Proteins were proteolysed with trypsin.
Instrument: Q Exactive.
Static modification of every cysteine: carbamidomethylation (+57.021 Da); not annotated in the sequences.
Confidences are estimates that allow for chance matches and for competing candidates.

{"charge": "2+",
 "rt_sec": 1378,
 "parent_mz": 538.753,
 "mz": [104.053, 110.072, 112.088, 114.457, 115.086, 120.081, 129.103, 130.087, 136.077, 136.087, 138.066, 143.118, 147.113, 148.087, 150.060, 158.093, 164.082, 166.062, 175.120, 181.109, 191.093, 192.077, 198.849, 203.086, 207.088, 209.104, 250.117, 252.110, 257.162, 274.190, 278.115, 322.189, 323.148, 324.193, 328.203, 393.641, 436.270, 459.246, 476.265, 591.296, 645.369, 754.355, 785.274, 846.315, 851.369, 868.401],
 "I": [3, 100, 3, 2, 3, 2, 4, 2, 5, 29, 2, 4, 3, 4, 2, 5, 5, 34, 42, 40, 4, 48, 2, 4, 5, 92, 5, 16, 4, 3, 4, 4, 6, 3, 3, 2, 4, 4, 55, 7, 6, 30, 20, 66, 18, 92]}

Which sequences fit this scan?
- AHNYDMAVR, very strong, 99%

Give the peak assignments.
104.053 (immonium M); 110.072 (immonium H); 112.088 (immonium R-NH3); 136.077 (immonium Y); 158.093 (y1-NH3+); 175.120 (y1+); 181.109 (a2+); 191.093 (b2-H2O+); 203.086 (int(MA)); 209.104 (b2+); 250.117 (int(NY-CO)); 252.110 (int(HN)); 257.162 (y2-NH3+); 274.190 (y2+); 278.115 (int(NY)); 323.148 (b3+); 328.203 (y3-NH3+); 459.246 (y4-NH3+); 476.265 (y4+); 591.296 (y5+); 754.355 (y6+); 851.369 (y7-NH3+); 868.401 (y7+)

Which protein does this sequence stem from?
Ion-translocating oxidoreductase complex subunit C (rnfC, A0A0B7GX01, Treponema phagedenis), residues 399 to 407.